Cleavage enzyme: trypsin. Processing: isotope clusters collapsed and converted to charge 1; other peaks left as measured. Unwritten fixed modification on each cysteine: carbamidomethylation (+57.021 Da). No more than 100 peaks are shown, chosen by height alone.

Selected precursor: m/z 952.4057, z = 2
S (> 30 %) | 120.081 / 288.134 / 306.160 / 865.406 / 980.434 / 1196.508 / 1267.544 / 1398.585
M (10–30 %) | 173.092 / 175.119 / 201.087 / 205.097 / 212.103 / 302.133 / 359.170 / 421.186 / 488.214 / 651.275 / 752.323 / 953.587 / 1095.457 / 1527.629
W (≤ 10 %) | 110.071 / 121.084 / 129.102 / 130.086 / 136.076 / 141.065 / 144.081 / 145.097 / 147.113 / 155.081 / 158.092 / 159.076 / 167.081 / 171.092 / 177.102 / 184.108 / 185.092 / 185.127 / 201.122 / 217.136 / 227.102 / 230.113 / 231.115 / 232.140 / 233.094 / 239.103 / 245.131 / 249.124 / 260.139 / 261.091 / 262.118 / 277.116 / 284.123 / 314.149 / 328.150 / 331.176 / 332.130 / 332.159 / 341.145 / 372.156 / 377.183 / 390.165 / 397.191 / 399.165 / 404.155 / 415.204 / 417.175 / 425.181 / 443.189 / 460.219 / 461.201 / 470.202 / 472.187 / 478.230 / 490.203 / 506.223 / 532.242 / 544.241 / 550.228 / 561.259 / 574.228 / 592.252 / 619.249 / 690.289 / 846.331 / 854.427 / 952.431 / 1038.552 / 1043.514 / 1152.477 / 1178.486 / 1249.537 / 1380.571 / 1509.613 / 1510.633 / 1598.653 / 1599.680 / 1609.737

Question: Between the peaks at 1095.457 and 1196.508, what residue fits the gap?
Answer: With a residue mass of 101.048, threonine (T) matches the gap of 101.051.

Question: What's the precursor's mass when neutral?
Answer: 1902.797 Da, obtained as 2 × (m/z − 1.00728).

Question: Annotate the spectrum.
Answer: imm. F 120.081 | imm. F isotope 121.084 | internal GT-H2O 141.065 | internal TA-CO 145.097 | internal TA-H2O 155.081 | y1-NH3 158.092 | internal GT 159.076 | internal TA 173.092 | y1 175.119 | a2 177.102 | internal AE 201.087 | b2 205.097 | internal GTA-H2O 212.103 | internal GTA 230.113 | internal EM-CO 233.094 | internal EM 261.091 | internal TAE-H2O 284.123 | b3-H2O 288.134 | internal TAE 302.133 | y2 306.160 | b4-H2O 359.170 | b4 377.183 | y3-NH3 404.155 | y3 421.186 | a5 478.230 | b5-H2O 488.214 | b5 506.223 | y4 550.228 | b6-H2O 619.249 | y5 651.275 | b7-H2O 690.289 | y6 752.323 | y7 865.406 | y8 980.434 | y9 1095.457 | b11 1152.477 | y10 1196.508 | y11-H2O 1249.537 | y11 1267.544 | y12-H2O 1380.571 | y12 1398.585 | y13-H2O 1509.613 | y13 1527.629 | b15 1598.653

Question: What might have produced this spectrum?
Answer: FGTAEMATDDLTTEDMR (almost certain, 99%)

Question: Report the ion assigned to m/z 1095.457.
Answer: m/z 1095.457 corresponds to y9, i.e. the last 9 residues (DDLTTEDMR), charge 1+.

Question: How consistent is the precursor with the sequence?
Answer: The m/z calculates to 952.4060, so the error is -0.4 ppm.

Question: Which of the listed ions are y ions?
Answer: y1, y2, y3, y4, y5, y6, y7, y8, y9, y10, y11, y12 and y13.

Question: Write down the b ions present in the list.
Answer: b2, b4, b5, b11 and b15.